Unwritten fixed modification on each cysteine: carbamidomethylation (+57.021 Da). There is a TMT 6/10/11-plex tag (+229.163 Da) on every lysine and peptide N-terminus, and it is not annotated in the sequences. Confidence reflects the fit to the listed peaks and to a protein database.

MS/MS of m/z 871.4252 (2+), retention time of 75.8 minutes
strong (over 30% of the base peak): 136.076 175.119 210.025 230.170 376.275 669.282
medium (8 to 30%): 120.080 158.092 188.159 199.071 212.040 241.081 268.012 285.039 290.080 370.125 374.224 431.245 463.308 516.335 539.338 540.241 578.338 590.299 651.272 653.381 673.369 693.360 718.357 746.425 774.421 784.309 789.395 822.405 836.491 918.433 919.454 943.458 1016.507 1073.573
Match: SGGIETIAN(deam)EYSDR
Estimated confidence: almost certain, 99%
Modified residues: deamidation on N9 | Formula: C70[13C]4H117N18[15N]O29 | Monoisotopic mass: 1740.8369 Da | Precursor error: -0.6 ppm | Explained intensity: 44% | Cleavages seen: 8 of 13 | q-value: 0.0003 | Protein: Heat shock 70 kDa protein 4L (HSPA4L, O95757) | Organism: Homo sapiens | Measured neutral mass: 1740.836 Da
Peaks accounted for: 136.076 -> Imm-Y; 158.092 -> y1-NH3; 175.119 -> y1; 230.170 -> whole tag; 374.224 -> b2; 431.245 -> b3; 540.241 -> y4; 651.272 -> y5-H2O; 669.282 -> y5; 673.369 -> b5; 746.425 -> a6; 774.421 -> b6; 784.309 -> y6; 1073.573 -> b9

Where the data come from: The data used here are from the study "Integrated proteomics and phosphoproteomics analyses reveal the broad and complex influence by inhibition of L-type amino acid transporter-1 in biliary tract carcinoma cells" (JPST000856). The sample material stems from Homo sapiens. Proteolysis: trypsin. The instrument in this experiment was Q Exactive.